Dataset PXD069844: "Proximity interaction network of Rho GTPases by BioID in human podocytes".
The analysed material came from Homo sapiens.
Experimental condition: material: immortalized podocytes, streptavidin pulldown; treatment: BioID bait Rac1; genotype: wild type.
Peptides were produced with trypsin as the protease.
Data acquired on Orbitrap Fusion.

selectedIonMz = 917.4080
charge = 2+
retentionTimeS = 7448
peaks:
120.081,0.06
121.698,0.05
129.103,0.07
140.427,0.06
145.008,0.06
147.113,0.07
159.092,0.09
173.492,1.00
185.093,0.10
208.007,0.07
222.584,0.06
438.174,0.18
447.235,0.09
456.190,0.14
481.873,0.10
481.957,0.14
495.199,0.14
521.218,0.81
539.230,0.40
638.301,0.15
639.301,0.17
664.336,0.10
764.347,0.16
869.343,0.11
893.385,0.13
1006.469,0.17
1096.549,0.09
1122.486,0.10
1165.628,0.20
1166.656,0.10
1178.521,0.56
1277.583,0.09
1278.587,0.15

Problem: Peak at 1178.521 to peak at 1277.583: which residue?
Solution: Taking the difference yields 99.062, in agreement with valine (V), residue mass 99.068.

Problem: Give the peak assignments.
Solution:
  147.113 y1 +K
  447.235 y3 +HY
  764.347 y6 +GC(cm)V
  893.385 y7 +E
  1006.469 y8 +L
  1178.521 y10 +GD
  1277.583 y11 +V
  639.301 y11++
  456.190 b4
  129.103 y1-H2O
  438.174 b4-H2O
  539.230 b5-H2O
  638.301 b6-H2O
  159.092 immonium W

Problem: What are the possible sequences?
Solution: (pyro)-QGWTTVGDLEGC(cm)VHYK [99%]

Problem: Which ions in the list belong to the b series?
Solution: b4.

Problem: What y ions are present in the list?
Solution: y1, y3, y6, y7, y8, y10 and y11.